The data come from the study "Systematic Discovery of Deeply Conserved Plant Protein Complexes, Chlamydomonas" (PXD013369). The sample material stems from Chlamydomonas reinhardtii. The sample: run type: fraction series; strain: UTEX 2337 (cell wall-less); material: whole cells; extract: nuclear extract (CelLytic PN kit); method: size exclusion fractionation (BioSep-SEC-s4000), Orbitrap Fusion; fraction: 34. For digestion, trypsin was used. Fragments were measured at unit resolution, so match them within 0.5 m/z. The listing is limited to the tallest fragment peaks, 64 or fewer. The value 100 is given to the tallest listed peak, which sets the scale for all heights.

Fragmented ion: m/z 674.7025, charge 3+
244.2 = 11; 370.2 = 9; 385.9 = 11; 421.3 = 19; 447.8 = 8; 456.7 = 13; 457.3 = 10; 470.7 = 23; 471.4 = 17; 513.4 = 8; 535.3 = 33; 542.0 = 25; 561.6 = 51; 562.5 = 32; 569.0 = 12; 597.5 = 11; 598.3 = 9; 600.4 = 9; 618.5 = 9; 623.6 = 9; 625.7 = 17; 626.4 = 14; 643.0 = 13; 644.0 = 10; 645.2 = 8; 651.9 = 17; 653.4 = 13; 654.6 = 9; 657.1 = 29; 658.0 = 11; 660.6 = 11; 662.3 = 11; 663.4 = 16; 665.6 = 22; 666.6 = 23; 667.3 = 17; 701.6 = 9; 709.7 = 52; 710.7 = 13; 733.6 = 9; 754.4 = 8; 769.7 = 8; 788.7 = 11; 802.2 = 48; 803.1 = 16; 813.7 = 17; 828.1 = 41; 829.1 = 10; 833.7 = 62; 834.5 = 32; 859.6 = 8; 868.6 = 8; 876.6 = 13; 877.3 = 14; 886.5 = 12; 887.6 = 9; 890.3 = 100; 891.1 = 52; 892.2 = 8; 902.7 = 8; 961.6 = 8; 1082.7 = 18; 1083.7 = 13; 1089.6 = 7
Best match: RRSGLAEAVPVGGSQAELPK (confidence 99%)
Formula: C86H148N28O28; Error: -8.0 ppm; Bond coverage: 9 of 19; From protein: Uncharacterized protein (CHLRE_09g396800v5, A0A2K3DD56); Organism: Chlamydomonas reinhardtii; Stretches of unproven order: R1-G4, L5-E7, P10-V11, G13-Q15, A16-E17, P19-K20
Annotation:
244.2 = 11 (y2); 370.2 = 9 (n/a); 385.9 = 11 (b7^2+); 421.3 = 19 (b8^2+); 447.8 = 8 (n/a); 456.7 = 13 (n/a); 457.3 = 10 (b4); 470.7 = 23 (b9^2+); 471.4 = 17 (n/a); 513.4 = 8 (n/a); 535.3 = 33 (n/a); 542.0 = 25 (y11^2+); 561.6 = 51 (n/a); 562.5 = 32 (n/a); 569.0 = 12 (b11^2+); 597.5 = 11 (b12^2+); 598.3 = 9 (n/a); 600.4 = 9 (n/a); 618.5 = 9 (n/a); 623.6 = 9 (n/a); 625.7 = 17 (n/a); 626.4 = 14 (n/a); 643.0 = 13 (n/a); 644.0 = 10 (n/a); 645.2 = 8 (n/a); 651.9 = 17 (n/a); 653.4 = 13 (n/a); 654.6 = 9 (n/a); 657.1 = 29 (n/a); 658.0 = 11 (n/a); 660.6 = 11 (b14-H2O^2+); 662.3 = 11 (n/a); 663.4 = 16 (n/a); 665.6 = 22 (n/a); 666.6 = 23 (n/a); 667.3 = 17 (y6-H2O); 701.6 = 9 (n/a); 709.7 = 52 (n/a); 710.7 = 13 (n/a); 733.6 = 9 (b15^2+); 754.4 = 8 (y7-H2O); 769.7 = 8 (n/a); 788.7 = 11 (n/a); 802.2 = 48 (n/a); 803.1 = 16 (n/a); 813.7 = 17 (n/a); 828.1 = 41 (n/a); 829.1 = 10 (n/a); 833.7 = 62 (b17^2+); 834.5 = 32 (n/a); 859.6 = 8 (n/a); 868.6 = 8 (y9-H2O); 876.6 = 13 (n/a); 877.3 = 14 (n/a); 886.5 = 12 (y9); 887.6 = 9 (n/a); 890.3 = 100 (b18^2+); 891.1 = 52 (n/a); 892.2 = 8 (n/a); 902.7 = 8 (n/a); 961.6 = 8 (n/a); 1082.7 = 18 (y11); 1083.7 = 13 (y11 13C); 1089.6 = 7 (n/a)